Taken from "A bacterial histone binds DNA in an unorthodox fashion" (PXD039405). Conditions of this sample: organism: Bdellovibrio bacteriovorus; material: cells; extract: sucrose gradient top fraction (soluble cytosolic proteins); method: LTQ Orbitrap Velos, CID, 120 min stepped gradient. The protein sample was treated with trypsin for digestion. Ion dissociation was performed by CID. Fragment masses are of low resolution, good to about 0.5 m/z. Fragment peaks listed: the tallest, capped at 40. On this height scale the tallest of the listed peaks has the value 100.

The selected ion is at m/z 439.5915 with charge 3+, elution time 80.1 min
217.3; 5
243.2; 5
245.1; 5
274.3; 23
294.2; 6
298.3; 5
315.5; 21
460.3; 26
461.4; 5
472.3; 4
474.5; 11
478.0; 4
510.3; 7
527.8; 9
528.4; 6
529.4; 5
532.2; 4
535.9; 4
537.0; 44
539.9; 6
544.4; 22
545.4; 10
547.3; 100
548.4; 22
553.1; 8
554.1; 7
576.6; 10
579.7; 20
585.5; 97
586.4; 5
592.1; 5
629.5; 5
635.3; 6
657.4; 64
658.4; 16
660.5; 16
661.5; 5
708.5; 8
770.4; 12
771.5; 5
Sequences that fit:
1. FPEAVLLSAK[Carbamidomethyl]GK [weak, 50%]
2. FPEAVLLSAKGK[Carbamidomethyl] [very weak, 20%]
3. anything else [very weak, 30%]
These differ only in where the modification sits.
Observed mass: 1315.753 Da
Fragment ions, taking the likeliest candidate: a2 (217.3); b2 (245.1); y5(2+) (274.3); y9(3+) (315.5); y4 (460.3); y4 13C (461.4); y9(2+) (472.3); y10(2+) (537.0); b5 (544.4); b5 13C (545.4); y5 (547.3); y5 13C (548.4); y11-H2O(2+) (576.6); y11(2+) (585.5); b6 (657.4); b6 13C (658.4); y6 (660.5); y6 13C (661.5); b7 (770.4); b7 13C (771.5)